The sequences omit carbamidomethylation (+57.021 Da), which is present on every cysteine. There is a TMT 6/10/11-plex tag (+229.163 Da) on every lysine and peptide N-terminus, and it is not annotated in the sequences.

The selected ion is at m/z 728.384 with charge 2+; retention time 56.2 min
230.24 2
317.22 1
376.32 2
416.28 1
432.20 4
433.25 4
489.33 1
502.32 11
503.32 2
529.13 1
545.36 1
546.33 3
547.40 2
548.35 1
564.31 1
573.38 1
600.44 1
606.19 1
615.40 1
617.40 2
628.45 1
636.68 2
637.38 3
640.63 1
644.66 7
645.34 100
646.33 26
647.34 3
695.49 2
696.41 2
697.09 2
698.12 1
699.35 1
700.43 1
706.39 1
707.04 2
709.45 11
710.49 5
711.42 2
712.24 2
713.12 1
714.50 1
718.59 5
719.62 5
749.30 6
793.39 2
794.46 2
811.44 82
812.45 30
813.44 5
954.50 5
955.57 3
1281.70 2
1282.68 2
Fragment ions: 811.44 -> y7 | 645.34 -> b4 | 954.50 -> b7 | 1281.70 -> b10 | 793.39 -> y7-H2O | 502.32 -> y4 or a3 | 719.62 -> p-H2O^2 | 646.33 -> b4 iso1 | 812.45 -> y7 iso1 | 955.57 -> b7 iso1 | 1282.68 -> b10 iso1
Hits:
- SVNDPPDVLDR: almost certain, 99%
PTMs: only the fixed ones
Chemical formula: C59[13C]4H103N16[15N]O22
Monoisotopic mass: 1454.7568 Da
Matched intensity: 72%
Backbone bonds with an ion: 3 of 10
Protein match: Interleukin enhancer-binding factor 3 (ILF3, Q12906)
Species: Homo sapiens
Stretches of unproven order: S1-D4, P5-D7, V8-D10

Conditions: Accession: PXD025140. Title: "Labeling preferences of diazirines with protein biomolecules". Sample species: Homo sapiens. Sample conditions: strain: SK-N-SH; material: cells; extract: streptavidin enrichment of probe-labelled proteins, tryptic peptides; fraction: fraction 1. The protein sample was treated with trypsin for digestion. Spectra were recorded on Orbitrap Fusion using CID fragmentation. Fragment m/z values are accurate only to about 0.5.